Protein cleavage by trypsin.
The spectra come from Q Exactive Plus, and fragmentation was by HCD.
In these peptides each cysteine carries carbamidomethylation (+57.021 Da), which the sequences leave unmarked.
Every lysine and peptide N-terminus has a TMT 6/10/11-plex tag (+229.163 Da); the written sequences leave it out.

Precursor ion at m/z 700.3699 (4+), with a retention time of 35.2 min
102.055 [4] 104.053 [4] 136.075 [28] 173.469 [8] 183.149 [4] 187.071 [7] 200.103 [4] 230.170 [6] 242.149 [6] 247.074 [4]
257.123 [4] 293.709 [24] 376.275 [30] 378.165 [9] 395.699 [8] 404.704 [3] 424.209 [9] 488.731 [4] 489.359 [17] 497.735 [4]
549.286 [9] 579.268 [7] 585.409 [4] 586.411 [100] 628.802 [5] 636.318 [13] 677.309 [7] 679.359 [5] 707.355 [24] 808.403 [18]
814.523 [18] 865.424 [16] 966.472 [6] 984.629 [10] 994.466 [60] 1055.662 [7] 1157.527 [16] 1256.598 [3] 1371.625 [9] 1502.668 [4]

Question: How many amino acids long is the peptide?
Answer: Residues: 22.

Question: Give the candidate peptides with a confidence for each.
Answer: GFN[Deamidated]SATGEYVDMIQAGILDPLK - good

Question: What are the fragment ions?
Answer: immonium E = 102.055, immonium M = 104.053, immonium Y = 136.075, int(GE) = 187.071, int(QA) = 200.103, intact tag = 230.170, int(IQ) = 242.149, int(DM) = 247.074, int(QAG) = 257.123, y3++ = 293.709, y1 = 376.275, int(YVD) = 378.165, y2 = 489.359, b3 = 549.286, y3 = 586.411, b4 = 636.318, a5 = 679.359, b5 = 707.355, b6 = 808.403, y5 = 814.523, b7 = 865.424, a8 = 966.472, y7 = 984.629, b8 = 994.466, y8 = 1055.662, b9 = 1157.527, b10 = 1256.598, b11 = 1371.625, b12 = 1502.668